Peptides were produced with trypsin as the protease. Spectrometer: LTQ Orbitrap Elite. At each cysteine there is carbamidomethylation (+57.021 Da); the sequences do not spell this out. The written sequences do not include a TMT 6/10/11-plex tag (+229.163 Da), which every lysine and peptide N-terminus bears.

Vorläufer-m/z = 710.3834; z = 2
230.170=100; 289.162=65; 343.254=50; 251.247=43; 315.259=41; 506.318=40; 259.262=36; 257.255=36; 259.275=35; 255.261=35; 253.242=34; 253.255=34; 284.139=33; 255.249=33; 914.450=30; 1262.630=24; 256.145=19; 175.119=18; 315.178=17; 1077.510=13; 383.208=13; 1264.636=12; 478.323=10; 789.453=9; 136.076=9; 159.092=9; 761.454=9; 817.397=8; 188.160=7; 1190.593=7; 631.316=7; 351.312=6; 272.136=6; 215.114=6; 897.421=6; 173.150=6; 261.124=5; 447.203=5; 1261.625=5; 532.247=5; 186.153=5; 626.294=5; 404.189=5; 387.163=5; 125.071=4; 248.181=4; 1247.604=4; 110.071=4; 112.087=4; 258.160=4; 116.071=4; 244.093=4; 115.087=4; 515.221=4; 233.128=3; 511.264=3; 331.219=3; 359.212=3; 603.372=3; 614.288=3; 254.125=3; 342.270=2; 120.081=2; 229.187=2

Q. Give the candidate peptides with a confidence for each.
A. LYPWVQDGGR, 0.99

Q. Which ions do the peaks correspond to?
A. 175.119 = y1, 289.162 = y3, 404.189 = y4, 532.247 = y5, 631.316 = y6, 817.397 = y7, 914.450 = y8, 1077.510 = y9, 343.254 = b1, 506.318 = b2, 603.372 = b3, 789.453 = b4, 215.114 = y2-NH3, 272.136 = y3-NH3, 387.163 = y4-NH3, 515.221 = y5-NH3, 614.288 = y6-NH3, 897.421 = y8-NH3, 315.259 = a1, 478.323 = a2, 761.454 = a4, 383.208 = internal-PWV, 447.203 = internal-YPW, 511.264 = internal-PWVQ, 626.294 = internal-PWVQD, 112.087 = immonium R-NH3, 136.076 = immonium Y, 159.092 = immonium W, 230.170 = tag ion

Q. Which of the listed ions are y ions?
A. y1, y3, y4, y5, y6, y7, y8 and y9.

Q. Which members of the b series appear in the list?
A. b1, b2, b3 and b4.

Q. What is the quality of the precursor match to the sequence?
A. The deviation from the calculated m/z of 710.3827 is +0.9 ppm.

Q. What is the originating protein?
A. Beta-1,4-galactosyltransferase (MGAL_10B057540, A0A8B6EXA9), residues 153 to 162; number of other genes with the same peptide: 2.